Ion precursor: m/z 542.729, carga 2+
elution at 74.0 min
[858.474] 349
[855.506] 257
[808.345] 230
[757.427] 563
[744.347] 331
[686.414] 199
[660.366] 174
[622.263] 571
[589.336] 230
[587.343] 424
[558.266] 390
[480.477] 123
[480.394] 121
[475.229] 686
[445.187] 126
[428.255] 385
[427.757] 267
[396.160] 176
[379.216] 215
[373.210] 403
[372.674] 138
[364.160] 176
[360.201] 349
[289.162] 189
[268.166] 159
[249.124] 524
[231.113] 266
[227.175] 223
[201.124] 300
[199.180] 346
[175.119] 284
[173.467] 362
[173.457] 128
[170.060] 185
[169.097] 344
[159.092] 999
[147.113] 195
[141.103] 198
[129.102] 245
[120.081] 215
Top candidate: EFWM(ox)DANR
Chance of being right: 99%
Lower-ranked matches: none
Modified residues: oxidation on M4
Calculated monoisotopic mass: 1083.4444 Da
Matched intensity: 42%
Bonds covered: 6 of 7
Protein: Erbin (ERBIN, Q96RT1)
Observed mass: 1083.443 Da
Order taken from the database: E1-F2
Fragment annotation: imm F at 120.081, imm W at 159.092, y1 at 175.119, a2 at 249.124, y2 at 289.162, y3 at 360.201, y6-NH3^2+ at 396.160, b3-H2O at 445.187, y4 at 475.229, y5-CH4SO at 558.266, y5 at 622.263, y6-CH4SO at 744.347, y6 at 808.345

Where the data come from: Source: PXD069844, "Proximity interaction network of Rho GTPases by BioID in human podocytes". Sample organism: Homo sapiens. Recorded for this sample: material: immortalized podocytes, streptavidin pulldown. Digestion enzyme: trypsin. Run on Orbitrap Fusion.